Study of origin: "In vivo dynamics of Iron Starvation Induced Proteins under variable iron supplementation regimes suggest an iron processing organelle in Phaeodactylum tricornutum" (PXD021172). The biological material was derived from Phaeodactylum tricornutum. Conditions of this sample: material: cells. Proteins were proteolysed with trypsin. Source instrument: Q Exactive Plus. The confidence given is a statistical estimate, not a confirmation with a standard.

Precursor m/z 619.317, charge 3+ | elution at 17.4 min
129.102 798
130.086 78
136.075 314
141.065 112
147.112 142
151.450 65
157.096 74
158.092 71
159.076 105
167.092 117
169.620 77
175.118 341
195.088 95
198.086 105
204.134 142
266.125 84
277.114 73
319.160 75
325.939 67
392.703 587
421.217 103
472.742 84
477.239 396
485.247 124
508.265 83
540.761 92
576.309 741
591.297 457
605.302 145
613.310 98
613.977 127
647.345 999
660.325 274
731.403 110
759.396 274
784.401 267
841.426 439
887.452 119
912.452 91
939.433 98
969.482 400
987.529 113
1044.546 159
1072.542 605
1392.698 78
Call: SRLESSVQGAGHAVSNTR - 0.99
PTMs: none | Explained intensity: 69% | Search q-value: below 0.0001 | Protein: Peptidase M16C associated domain-containing protein (PHATRDRAFT_232, B7FSD7)
Identified fragments:
- 158.09: y_1-17
- 167.09: int. GH-28
- 175.12: y_1
- 195.09: int. GH
- 266.13: int. AGH
- 392.70: y_7(2+)
- 421.22: y_8(2+)
- 472.74: b_9(2+)
- 477.24: y_4
- 485.25: y_10(2+)
- 508.27: b_10(2+)
- 540.76: y_11-17(2+)
- 576.31: y_5
- 605.30: b_12(2+)
- 613.31: parent-18(3+)
- 647.35: y_6
- 660.33: b_6
- 731.40: a_7
- 759.40: b_7
- 784.40: y_7
- 841.43: y_8
- 887.45: b_8
- 912.45: y_9
- 969.48: y_10
- 1044.55: a_11
- 1072.54: b_11